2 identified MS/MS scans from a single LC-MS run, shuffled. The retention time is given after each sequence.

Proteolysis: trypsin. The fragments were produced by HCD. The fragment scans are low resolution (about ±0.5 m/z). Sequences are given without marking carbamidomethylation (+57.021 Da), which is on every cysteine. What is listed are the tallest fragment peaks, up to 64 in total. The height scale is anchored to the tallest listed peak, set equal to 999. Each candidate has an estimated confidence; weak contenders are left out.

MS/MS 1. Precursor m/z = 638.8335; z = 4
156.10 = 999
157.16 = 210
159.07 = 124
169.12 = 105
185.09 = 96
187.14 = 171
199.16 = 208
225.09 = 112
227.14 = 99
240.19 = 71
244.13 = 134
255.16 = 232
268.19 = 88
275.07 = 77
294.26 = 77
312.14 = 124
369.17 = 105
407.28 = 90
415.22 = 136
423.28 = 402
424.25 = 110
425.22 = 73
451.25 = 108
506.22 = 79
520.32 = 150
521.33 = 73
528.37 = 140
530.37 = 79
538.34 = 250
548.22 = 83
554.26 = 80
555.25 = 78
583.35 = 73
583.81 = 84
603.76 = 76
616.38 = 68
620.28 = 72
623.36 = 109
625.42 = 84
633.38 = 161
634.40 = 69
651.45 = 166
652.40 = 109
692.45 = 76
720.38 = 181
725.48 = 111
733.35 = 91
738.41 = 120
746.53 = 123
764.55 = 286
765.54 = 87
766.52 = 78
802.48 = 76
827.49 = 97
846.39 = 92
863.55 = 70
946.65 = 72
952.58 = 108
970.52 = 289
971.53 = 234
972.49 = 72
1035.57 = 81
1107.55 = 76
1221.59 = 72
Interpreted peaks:
ion	m/z
y1	156.10
y4	423.28
y9	970.52
b7	764.55
b5	538.34
y2	255.16
a2	199.16
b6	651.45
b6-H2O	633.38
b5-H2O	520.32
b14+++	528.37
b7-H2O	746.53
y13++	738.41
y4 13C	424.25
b4	451.25
y9-H2O	952.58
b2	227.14
b7 13C	765.54
y10++	554.26
y5-H2O	506.22
y10	1107.55
b9-H2O	946.65
b8	863.55
b6-H2O 13C	634.40
Call: LLSHSLLVTLACHHPSDFTPAVH
Match probability: 0.99
RT (min): 71.2

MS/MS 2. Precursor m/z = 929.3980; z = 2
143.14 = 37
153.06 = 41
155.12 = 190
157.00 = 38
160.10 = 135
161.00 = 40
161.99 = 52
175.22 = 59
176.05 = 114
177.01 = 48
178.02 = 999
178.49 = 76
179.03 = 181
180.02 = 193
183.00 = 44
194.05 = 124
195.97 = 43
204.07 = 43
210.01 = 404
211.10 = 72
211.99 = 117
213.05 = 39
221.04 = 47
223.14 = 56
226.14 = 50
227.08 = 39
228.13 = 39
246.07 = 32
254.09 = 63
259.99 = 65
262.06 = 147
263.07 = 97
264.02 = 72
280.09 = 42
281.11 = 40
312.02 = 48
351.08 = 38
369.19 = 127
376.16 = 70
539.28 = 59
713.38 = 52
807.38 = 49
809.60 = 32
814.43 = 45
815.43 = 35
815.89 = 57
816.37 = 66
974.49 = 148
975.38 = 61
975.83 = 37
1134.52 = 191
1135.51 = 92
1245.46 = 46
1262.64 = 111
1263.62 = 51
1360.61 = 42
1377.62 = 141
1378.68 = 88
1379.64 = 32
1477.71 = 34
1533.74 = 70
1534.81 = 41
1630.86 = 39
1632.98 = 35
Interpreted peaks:
ion	m/z
y9	1134.52
y8	974.49
y11	1377.62
y10	1262.64
y9 13C	1135.51
y11 13C	1378.68
y13	1533.74
y3	376.16
y8 13C	975.38
y4	539.28
y1	175.22
y14++	815.89
y6	713.38
y10 13C	1263.62
y10-NH3	1245.46
y7	814.43
y11-NH3	1360.61
y13 13C	1534.81
y14	1630.86
b2	228.13
Call: INPGVDQCCTSSYSNR
Match probability: 0.99
RT (min): 32.7